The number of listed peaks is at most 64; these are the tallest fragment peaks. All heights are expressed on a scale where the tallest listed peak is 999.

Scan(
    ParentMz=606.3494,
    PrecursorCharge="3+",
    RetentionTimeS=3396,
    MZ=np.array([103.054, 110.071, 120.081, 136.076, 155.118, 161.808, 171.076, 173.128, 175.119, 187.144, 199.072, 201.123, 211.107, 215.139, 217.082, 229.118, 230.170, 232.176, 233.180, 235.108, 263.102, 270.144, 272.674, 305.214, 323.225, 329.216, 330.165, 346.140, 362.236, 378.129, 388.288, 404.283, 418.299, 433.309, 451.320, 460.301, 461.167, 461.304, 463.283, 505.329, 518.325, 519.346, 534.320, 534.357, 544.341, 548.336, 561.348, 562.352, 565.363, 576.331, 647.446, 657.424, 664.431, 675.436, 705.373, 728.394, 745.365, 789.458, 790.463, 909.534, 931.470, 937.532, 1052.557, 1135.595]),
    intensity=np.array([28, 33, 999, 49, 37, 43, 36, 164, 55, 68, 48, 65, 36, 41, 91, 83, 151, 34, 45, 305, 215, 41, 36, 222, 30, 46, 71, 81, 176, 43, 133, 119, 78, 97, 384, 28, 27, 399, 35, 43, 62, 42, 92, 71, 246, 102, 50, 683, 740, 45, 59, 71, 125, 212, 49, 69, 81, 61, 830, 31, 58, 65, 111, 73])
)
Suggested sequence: (+304.21)-GVTIDFDTVNK(+304.21)
Probability: 99%
Lower-ranked matches: none found
Modifications: a TMTpro tag on the N-terminus and a TMTpro tag on K11
Elemental formula: C69[13C]14H135N15[15N]4O25
Monoisotopic mass: 1816.0228 Da
Bond coverage: 10 of 10
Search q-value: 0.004
Neutral mass: 1816.026 Da
Residues whose order the peaks leave open: none
Fragment ions: 120.081: immonium F | 173.128: int. VT-28 | 187.144: int. TI-28 | 199.072: int. DT-18 | 201.123: int. VT | 215.139: int. TI | 217.082: int. DT | 229.118: int. ID | 235.108: int. DF-28 | 263.102: int. DF | 305.214: whole tag | 330.165: int. TID | 362.236: b1 | 378.129: int. DFD | 433.309: a2 | 451.320: y1 | 461.304: b2 | 534.357: a3 | 544.341: b3-18 | 548.336: y2-17 | 562.352: b3 | 565.363: y2 | 647.446: a4 | 657.424: b4-18 | 664.431: y3 | 675.436: b4 | 790.463: b5 | 909.534: a6 | 937.532: b6 | 1052.557: b7 | 1135.595: b8-18

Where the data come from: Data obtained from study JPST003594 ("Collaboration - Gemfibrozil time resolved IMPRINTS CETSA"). The sample derives from Homo sapiens. Experimental condition: strain: PC3; fraction: 12. The peptides result from digestion with trypsin. Tandem mass spectra were obtained on Q Exactive by means of HCD fragmentation.